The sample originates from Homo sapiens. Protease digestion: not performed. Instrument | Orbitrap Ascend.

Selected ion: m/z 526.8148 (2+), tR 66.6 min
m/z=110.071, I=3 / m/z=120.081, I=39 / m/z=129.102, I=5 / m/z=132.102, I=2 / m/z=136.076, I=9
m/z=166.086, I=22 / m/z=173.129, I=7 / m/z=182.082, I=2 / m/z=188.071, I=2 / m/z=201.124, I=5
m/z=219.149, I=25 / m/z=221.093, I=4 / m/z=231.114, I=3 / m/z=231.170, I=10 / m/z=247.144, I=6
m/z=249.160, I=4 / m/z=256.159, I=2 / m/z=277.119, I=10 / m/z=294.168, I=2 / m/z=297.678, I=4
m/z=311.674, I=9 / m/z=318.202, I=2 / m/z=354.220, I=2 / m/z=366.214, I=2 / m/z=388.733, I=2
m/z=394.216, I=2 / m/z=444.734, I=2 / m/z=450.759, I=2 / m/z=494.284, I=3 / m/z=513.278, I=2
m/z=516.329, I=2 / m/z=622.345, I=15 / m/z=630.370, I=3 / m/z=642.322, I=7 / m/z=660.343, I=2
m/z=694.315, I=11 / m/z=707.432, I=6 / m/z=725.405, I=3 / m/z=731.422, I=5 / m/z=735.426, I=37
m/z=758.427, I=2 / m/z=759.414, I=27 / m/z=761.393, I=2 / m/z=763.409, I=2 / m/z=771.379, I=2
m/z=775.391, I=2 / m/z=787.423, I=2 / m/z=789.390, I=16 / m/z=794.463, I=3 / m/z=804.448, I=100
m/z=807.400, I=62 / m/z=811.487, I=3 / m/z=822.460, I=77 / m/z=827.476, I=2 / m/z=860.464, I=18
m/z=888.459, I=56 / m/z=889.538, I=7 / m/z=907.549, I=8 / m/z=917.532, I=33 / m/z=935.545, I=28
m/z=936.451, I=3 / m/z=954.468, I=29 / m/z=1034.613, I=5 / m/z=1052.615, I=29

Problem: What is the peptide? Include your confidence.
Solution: HRSLQLSLV (confidence 0.99)

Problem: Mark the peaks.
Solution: 231.170 -> y2 | 318.202 -> y3 | 294.168 -> b2 | 494.284 -> b4 | 622.345 -> b5 | 311.674 -> b5++ | 735.426 -> b6 | 822.460 -> b7 | 935.545 -> b8 | 804.448 -> b7-H2O | 917.532 -> b8-H2O | 707.432 -> a6 | 794.463 -> a7 | 907.549 -> a8 | 110.071 -> imm H

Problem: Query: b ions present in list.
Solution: b2, b4, b5, b6, b7 and b8.